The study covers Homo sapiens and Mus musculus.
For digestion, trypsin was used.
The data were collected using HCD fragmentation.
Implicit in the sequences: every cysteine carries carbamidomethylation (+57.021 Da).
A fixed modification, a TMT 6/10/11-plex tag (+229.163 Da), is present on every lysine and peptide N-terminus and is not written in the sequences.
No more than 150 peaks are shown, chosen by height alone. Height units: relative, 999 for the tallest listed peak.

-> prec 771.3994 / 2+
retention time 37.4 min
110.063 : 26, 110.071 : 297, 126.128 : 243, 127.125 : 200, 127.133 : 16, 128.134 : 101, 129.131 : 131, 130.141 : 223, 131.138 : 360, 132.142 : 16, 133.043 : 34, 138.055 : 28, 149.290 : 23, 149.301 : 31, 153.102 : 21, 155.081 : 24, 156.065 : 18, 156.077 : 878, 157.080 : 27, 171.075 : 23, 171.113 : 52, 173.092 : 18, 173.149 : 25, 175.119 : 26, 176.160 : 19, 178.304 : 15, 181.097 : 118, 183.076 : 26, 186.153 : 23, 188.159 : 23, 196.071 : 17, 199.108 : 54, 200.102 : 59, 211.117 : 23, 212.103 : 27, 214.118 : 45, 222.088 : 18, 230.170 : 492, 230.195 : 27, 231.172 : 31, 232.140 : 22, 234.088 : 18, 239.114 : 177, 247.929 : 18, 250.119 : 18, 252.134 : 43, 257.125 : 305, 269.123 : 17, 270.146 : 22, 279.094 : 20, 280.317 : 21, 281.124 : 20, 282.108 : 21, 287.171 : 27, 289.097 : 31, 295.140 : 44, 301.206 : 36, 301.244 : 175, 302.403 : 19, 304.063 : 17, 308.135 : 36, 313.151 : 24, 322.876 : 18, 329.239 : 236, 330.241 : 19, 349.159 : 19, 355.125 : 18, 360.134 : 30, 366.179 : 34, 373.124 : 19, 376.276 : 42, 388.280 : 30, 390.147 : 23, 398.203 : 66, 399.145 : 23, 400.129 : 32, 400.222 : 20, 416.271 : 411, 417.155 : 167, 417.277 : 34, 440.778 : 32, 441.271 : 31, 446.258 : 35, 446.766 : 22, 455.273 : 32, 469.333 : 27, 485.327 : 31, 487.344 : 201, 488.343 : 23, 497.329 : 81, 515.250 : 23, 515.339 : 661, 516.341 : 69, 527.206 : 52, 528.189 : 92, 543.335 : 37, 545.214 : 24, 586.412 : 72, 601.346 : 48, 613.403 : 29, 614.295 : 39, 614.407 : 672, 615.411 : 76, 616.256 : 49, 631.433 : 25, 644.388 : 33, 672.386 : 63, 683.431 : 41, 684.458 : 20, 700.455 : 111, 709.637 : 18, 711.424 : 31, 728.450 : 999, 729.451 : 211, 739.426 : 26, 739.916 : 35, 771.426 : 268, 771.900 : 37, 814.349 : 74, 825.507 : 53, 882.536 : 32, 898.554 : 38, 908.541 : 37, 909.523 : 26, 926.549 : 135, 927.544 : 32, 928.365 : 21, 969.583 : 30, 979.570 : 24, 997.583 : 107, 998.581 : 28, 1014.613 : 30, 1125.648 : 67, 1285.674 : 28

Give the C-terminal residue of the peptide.
Histidine, H.

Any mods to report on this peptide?
No, none to report.

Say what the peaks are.
y_1 at 156.077; y_2 at 257.125; y_3 at 417.155; y_4 at 545.214; y_5 at 616.256; y_7 at 814.349; b_1 at 329.239; b_2 at 416.271; b_3 at 515.339; b_4 at 614.407; b_5 at 728.450; b_6 at 825.507; b_7 at 926.549; b_8 at 997.583; b_9 at 1125.648; b_10 at 1285.674; y_2-H2O at 239.114; y_3-H2O at 399.145; y_4-H2O at 527.206; y_4-NH3 at 528.189; b_3-H2O at 497.329; b_5-NH3 at 711.424; b_7-H2O at 908.541; b_7-NH3 at 909.523; b_8-H2O at 979.570; a_1 at 301.244; a_2 at 388.280; a_3 at 487.344; a_4 at 586.412; a_5 at 700.455; a_7 at 898.554; int(TA-H2O) at 155.081; int(PT-CO) at 171.113; int(TA) at 173.092; int(PT-H2O) at 181.097; int(PT) at 199.108; int(AQ) at 200.102; int(NP) at 212.103; int(VN) at 214.118; int(PTA-H2O) at 252.134; int(PTA) at 270.146; int(QC) at 289.097; int(NPT-H2O) at 295.140; int(NPT) at 313.151; int(AQC) at 360.134; int(QCT) at 390.147; int(PTAQ) at 398.203; int(SVVN) at 400.222; imm(H) at 110.071; imm(C(cam)) at 133.043; intact tag at 230.170; reporter at 126.128; reporter at 127.125; reporter at 127.133; reporter at 128.134; reporter at 129.131; reporter at 130.141; reporter at 131.138; reporter M+1 at 132.142; y_1 M+1 at 157.080; intact tag M+1 at 231.172; b_1 M+1 at 330.241; b_2 M+1 at 417.277; a_3 M+1 at 488.343; b_3 M+1 at 516.341; b_4 M+1 at 615.411; b_5 M+1 at 729.451; b_8 M+1 at 998.581

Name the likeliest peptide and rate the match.
VSVVNPTAQCTH (99%)

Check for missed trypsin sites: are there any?
It has none.

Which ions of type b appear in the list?
b1, b2, b3, b4, b5, b6, b7, b8, b9 and b10.

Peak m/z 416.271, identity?
Assignment for m/z 416.271: b_2, i.e. the first 2 residues (VS), charge 1+.

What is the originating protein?
Glypican-4 (GPC4, O75487, Homo sapiens), residues 235 to 246 (other genes whose proteins hold it: 1).